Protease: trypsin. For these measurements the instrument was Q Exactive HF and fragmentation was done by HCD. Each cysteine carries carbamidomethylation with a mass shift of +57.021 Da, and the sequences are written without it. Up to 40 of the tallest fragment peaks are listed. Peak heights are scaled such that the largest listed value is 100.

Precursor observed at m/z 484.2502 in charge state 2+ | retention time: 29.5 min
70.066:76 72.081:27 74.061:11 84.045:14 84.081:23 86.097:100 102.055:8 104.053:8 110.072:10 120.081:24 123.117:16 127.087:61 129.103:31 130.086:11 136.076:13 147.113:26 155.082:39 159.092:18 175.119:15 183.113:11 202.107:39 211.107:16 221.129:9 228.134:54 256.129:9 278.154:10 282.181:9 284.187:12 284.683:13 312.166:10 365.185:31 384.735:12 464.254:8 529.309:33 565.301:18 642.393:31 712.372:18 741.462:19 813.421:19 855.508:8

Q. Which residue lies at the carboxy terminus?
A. Lysine (K).

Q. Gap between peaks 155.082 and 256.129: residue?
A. They sit 101.047 apart, and that matches threonine (T) (residue mass 101.048).

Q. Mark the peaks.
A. 147.113 -> y1; 278.154 -> y2; 365.185 -> y3; 464.254 -> y4; 565.301 -> y5; 712.372 -> y6; 813.421 -> y7; 155.082 -> b2; 256.129 -> b3; 129.103 -> y1-H2O; 130.086 -> y1-NH3; 127.087 -> a2; 228.134 -> a3; 70.066 -> imm P; 72.081 -> imm V; 74.061 -> imm T; 84.081 -> imm K-NH3; 104.053 -> imm M; 120.081 -> imm F

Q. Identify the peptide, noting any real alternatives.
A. GPTFTVSMK, probability 0.99